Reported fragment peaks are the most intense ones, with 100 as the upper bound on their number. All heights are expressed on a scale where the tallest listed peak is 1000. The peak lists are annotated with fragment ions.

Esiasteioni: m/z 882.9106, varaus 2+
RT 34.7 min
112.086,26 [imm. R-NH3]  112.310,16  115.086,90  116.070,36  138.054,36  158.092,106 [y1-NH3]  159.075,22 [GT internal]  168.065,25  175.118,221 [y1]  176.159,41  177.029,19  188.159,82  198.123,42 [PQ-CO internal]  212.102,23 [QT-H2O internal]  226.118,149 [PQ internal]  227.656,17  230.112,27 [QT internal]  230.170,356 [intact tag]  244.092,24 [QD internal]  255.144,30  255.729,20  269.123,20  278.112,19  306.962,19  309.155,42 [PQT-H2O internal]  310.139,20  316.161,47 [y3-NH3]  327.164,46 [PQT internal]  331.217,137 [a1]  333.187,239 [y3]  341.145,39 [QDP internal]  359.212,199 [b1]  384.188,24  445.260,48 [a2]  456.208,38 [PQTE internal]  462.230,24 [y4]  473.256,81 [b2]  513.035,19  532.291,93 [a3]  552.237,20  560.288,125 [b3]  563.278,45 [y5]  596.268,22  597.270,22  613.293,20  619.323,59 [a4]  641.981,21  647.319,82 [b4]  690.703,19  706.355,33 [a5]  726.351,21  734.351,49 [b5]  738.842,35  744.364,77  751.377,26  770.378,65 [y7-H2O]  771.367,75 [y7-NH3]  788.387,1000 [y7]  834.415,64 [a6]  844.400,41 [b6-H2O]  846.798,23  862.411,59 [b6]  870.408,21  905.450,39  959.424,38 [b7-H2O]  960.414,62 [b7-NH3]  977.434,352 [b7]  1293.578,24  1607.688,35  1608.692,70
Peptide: [+229.1629]-ENSSSQDPQTEGTR
Match probability: 99%
Formula: C66[13C]4H114N21[15N]O31
From protein: Poliovirus receptor (PVR, P15151)
Residues: 404-417
Taxon: Homo sapiens
Precursor neutral mass: 1763.807 Da

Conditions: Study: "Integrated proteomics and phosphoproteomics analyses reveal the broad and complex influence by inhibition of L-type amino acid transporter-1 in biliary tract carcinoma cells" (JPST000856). Organism of origin: Homo sapiens. The sample: strain: KKU-213; material: biliary tract cancer cells; extract: whole proteome. The peptides result from digestion with trypsin. Source instrument: Q Exactive.